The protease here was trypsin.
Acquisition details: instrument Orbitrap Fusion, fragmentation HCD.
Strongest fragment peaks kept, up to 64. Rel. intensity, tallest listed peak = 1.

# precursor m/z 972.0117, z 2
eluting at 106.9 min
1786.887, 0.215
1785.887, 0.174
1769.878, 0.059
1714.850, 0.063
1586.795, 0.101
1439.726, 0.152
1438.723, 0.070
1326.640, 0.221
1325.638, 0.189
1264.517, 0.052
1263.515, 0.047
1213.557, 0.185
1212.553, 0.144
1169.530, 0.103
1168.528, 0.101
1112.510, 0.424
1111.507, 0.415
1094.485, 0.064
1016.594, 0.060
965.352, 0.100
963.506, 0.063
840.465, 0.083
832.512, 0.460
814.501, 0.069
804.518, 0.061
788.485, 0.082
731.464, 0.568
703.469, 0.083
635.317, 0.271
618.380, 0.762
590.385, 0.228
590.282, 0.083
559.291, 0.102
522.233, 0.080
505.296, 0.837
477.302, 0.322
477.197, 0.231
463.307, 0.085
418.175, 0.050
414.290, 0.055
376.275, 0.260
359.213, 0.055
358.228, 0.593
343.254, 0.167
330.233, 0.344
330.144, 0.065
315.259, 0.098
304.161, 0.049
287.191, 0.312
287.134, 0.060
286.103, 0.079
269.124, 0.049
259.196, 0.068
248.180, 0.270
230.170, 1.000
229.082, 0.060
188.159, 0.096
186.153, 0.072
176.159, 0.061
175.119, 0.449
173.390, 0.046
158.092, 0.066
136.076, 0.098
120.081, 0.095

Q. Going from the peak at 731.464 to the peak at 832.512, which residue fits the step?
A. gap=101.048; residue=threonine (T); residue mass=101.048

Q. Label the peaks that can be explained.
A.
F immonium	120.08
Y immonium	136.08
y(1)-NH3	158.09
y(1)	175.12
intact tag	230.17
a(1)	259.20
y(2)-NH3	287.13
b(1)	287.19
y(2)	304.16
a(2)	330.23
b(2)	358.23
y(3)-NH3	418.18
int. PSYE	477.20
a(3)	477.30
b(3)	505.30
y(4)	522.23
int. PSYEL	590.28
a(4)	590.39
b(4)	618.38
y(5)	635.32
a(5)	703.47
b(5)	731.46
a(6)	804.52
b(6)-H2O	814.50
b(6)	832.51
b(8)	1016.59
y(9)-NH3	1094.49
y(9)	1111.51
y(9) iso1	1112.51
y(10)	1212.55
y(10) iso1	1213.56
y(11)	1325.64
y(11) iso1	1326.64
y(12)	1438.72

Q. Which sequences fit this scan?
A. [+229.1629]-GAFLLTPSYELSMER, probability 0.99

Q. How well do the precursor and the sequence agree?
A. With a calculated m/z of 972.0109, the error comes to +0.8 ppm.